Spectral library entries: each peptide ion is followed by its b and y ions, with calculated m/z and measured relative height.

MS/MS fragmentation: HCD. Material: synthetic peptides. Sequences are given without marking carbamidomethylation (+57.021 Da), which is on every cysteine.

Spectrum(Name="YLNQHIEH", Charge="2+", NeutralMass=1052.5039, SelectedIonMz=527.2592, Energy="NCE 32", peaks=[(898.442, 1400, "b7"), (890.448, 2400, "y7"), (777.364, 9999, "y6"), (769.399, 900, "b6"), (663.321, 1300, "y5"), (656.315, 1400, "b5"), (535.262, 4799, "y4"), (519.256, 900, "b4"), (445.728, 3300, "y7++"), (398.203, 2400, "y3"), (391.198, 900, "b3"), (389.186, 3601, "y6++"), (332.164, 300, "y5++"), (285.119, 2400, "y2"), (277.155, 3000, "b2"), (156.077, 7099, "y1")])

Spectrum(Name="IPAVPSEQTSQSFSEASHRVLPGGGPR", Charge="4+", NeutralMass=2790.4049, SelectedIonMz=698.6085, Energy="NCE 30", peaks=[(1206.089, 230, "y23++"), (1049.525, 230, "y20++"), (985.496, 1954, "y19++"), (934.972, 3908, "y18++"), (923.483, 690, "b9"), (893.448, 575, "y26+++"), (891.456, 4253, "y17++"), (837.418, 460, "y24+++"), (827.426, 9999, "y16++"), (822.436, 1379, "b8"), (804.395, 5288, "y23+++"), (783.910, 4941, "y15++"), (710.376, 6093, "y14++"), (700.019, 804, "y20+++"), (694.377, 1379, "b7"), (666.860, 2069, "y13++"), (657.333, 460, "y19+++"), (623.650, 575, "y18+++"), (602.339, 2069, "y12++"), (594.640, 115, "y17+++"), (566.820, 690, "y11++"), (565.334, 230, "b6"), (551.953, 230, "y16+++"), (540.289, 2298, "y6"), (473.920, 115, "y14+++"), (381.250, 2759, "b4"), (282.181, 2184, "b3"), (270.648, 115, "y6++"), (211.144, 1265, "b2"), (175.119, 460, "y1")])

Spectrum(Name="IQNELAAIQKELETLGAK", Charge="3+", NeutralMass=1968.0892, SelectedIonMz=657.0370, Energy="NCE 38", peaks=[(1371.784, 2400, "y13"), (1300.747, 2800, "y12"), (1229.710, 2900, "y11"), (1116.626, 3899, "y10"), (988.567, 7402, "y9"), (864.481, 900, "y16++"), (860.472, 8398, "y8"), (807.459, 1000, "y15++"), (742.938, 2600, "y14++"), (731.430, 5097, "y7"), (686.396, 6098, "y13++"), (650.877, 2700, "y12++"), (618.346, 3601, "y6"), (558.817, 700, "y10++"), (489.303, 6601, "y5"), (485.235, 900, "b4"), (388.255, 2900, "y4"), (356.193, 2500, "b3"), (275.171, 8500, "y3"), (242.150, 9999, "b2"), (218.150, 2600, "y2"), (147.113, 7597, "y1")])

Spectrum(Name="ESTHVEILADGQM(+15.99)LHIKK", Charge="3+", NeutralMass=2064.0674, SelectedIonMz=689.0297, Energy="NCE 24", peaks=[(959.988, 2500, "b17++"), (805.950, 5000, "y14++"), (796.384, 2500, "b7"), (756.416, 5000, "y13++"), (485.779, 9999, "y8++"), (275.208, 2500, "y2"), (147.113, 2500, "y1")])

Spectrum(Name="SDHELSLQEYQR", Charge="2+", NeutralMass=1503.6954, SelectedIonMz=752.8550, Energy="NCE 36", peaks=[(1302.644, 100, "y10"), (1165.585, 6298, "y9"), (1039.469, 100, "b9"), (1036.542, 9701, "y8"), (923.458, 9999, "y7"), (836.426, 3100, "y6"), (723.342, 2300, "y5"), (669.284, 700, "b6"), (651.826, 1200, "y10++"), (595.283, 1400, "y4"), (582.252, 1600, "b5"), (469.168, 6298, "b4"), (466.241, 2300, "y3"), (340.125, 7099, "b3"), (303.178, 600, "y2"), (175.119, 2099, "y1")])